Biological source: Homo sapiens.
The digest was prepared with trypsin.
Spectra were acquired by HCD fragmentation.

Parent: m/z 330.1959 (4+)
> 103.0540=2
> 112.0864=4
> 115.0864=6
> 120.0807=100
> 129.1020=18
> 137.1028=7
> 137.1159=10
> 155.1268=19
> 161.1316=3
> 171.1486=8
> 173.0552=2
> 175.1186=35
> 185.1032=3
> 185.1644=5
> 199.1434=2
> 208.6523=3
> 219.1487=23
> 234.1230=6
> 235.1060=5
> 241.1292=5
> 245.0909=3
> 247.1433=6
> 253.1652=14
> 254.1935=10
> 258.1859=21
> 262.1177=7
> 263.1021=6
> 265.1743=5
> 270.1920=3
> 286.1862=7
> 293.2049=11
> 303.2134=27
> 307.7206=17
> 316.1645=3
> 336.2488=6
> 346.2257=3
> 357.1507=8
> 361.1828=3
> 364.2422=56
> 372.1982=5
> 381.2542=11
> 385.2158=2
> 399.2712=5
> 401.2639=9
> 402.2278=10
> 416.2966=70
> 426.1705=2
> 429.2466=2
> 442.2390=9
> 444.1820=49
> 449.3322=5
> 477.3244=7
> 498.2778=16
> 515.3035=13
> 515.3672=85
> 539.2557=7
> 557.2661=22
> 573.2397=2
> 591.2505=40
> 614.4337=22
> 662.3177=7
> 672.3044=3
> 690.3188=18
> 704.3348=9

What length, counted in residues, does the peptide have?
The peptide is 11 residues long.

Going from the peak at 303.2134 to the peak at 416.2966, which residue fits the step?
The distance between the peaks is 113.0832, which fits the residue mass of leucine or isoleucine (L/I), 113.0841.

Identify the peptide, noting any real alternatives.
IRDGDFVVLKR 0.99

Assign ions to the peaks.
imm R-NH3 at 112.09; imm F at 120.08; VV-CO internal at 171.15; DG internal at 173.06; y1 at 175.12; VV internal at 199.14; y3 2+ at 208.65; FV-CO internal at 219.15; DF-CO internal at 235.11; FV internal at 247.14; b2-NH3 at 253.17; y4 2+ at 258.19; DF internal at 263.10; b2 at 270.19; y2-NH3 at 286.19; y2 at 303.21; y5 2+ at 307.72; y6 2+ at 381.25; b3 at 385.22; y3-NH3 at 399.27; y10 3+ at 402.23; y3 at 416.30; b4 at 442.24; RDGD internal at 444.18; y4 at 515.37; b5-H2O at 539.26; b5 at 557.27; y5 at 614.43; b6 at 704.33

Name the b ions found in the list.
b2, b3, b4, b5 and b6.

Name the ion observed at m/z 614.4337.
Peak at m/z 614.4337, assigned y5: the last 5 residues (VVLKR), charge 1+.

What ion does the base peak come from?
m/z 120.0807 is labelled imm F, which refers to the immonium ion of phenylalanine.